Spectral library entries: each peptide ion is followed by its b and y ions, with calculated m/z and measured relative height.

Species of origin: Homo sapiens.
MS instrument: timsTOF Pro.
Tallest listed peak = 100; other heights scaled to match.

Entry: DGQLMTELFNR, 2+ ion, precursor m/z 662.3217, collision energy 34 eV
(779.405, 100%) y6+
(414.198, 90%) b4+
(301.114, 79%) b3+
(1151.588, 71%) y9+
(1023.529, 64%) y8+
(678.357, 61%) y5+
(436.230, 57%) y3+
(910.445, 50%) y7+
(549.314, 41%) y4+
(545.239, 7%) b5+
(888.413, 6%) b8+

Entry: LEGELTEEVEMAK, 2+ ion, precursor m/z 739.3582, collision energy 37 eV
(1049.518, 100%) y9+
(577.301, 66%) y5+
(429.198, 66%) b4+
(478.233, 64%) y4+
(643.330, 60%) b6+
(936.434, 53%) y8+
(772.372, 39%) b7+
(1235.582, 39%) y11+
(542.282, 36%) b5+
(835.387, 35%) y7+
(243.134, 24%) b2+
(1129.526, 24%) b10+

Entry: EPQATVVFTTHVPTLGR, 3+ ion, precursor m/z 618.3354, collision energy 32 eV
(614.346, 100%) y11++
(446.272, 92%) y4+
(663.880, 84%) y12++
(564.812, 82%) y10++
(543.325, 78%) y5+
(749.922, 74%) y14++
(880.500, 70%) y8+
(642.393, 63%) y6+
(714.404, 59%) y13++
(779.452, 59%) y7+
(813.952, 59%) y15++
(725.383, 51%) b7+
(1128.616, 45%) y10+
(491.277, 35%) y9++
(1227.684, 20%) y11+
(981.548, 19%) y9+